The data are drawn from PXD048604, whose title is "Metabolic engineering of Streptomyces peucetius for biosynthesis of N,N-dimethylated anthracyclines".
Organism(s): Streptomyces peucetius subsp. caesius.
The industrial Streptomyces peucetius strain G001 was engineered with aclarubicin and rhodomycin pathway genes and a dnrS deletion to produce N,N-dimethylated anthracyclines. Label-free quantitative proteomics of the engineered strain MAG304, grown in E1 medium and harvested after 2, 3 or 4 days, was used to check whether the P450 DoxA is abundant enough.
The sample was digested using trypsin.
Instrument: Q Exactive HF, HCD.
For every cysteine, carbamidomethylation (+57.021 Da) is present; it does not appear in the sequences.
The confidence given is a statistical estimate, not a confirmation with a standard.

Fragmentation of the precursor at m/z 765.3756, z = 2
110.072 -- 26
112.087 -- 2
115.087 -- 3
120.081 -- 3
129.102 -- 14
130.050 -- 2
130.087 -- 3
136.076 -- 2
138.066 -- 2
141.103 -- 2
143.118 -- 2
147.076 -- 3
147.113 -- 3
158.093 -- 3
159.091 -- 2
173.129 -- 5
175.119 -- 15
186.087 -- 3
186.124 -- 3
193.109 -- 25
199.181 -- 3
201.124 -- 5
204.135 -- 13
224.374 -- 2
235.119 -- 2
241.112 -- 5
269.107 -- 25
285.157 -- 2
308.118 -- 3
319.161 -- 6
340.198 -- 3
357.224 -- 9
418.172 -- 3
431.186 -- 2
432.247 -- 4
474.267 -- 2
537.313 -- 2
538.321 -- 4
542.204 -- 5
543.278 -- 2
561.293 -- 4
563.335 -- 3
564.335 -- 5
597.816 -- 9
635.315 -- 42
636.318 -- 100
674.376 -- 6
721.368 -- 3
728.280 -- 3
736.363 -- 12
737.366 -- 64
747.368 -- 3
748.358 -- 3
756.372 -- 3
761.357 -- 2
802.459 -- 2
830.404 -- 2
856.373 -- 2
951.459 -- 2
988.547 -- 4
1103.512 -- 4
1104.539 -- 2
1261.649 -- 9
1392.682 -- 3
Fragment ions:
110.072 → imm H
129.102 → y1-H2O
130.087 → y1-NH3
147.113 → y1
159.091 → imm W
186.124 → y2-H2O
204.135 → y2
241.112 → a2
269.107 → b2
308.118 → b3-H2O
319.161 → y3
432.247 → y4
542.204 → b5
543.278 → y5-H2O
561.293 → y5
674.376 → y6
728.280 → b6
756.372 → p-H2O^2
802.459 → y7
856.373 → b7
951.459 → b8-H2O
988.547 → y8
1261.649 → y11
1392.682 → y12
Putative peptide: HMGTDWKIELDGK
Reliability: confident
Elemental formula: C67H104N18O21S
Calculated mass: 1528.7344 Da
Mass error: +1.5 ppm
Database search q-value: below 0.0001
Source protein: Chaperone protein DnaK (dnaK, A0ABY6IB50)
Taxon: Streptomyces peucetius
Neutral mass: 1528.737 Da